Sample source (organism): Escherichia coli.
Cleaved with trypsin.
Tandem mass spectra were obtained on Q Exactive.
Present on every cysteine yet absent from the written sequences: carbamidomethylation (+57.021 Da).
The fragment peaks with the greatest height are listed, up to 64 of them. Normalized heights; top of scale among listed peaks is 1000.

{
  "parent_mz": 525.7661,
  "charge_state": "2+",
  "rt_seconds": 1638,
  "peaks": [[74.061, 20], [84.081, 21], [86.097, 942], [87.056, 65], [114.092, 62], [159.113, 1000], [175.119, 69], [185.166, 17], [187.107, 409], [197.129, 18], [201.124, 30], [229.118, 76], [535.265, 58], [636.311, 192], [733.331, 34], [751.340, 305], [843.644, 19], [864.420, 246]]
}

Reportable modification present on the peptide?
The answer is no.

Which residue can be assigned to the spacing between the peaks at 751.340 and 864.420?
That is a gap of 113.080, so it matches leucine or isoleucine (L/I) (residue mass 113.084).

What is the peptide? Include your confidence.
SVIDTMQTR
How sure: 0.99
Also possible: none

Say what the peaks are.
74.061 -> Imm-T; 86.097 -> Imm-L/I; 159.113 -> a2; 175.119 -> y1; 187.107 -> b2; 201.124 -> ID-CO internal; 229.118 -> ID internal; 535.265 -> y4; 636.311 -> y5; 733.331 -> y6-H2O; 751.340 -> y6; 864.420 -> y7

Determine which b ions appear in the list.
b2.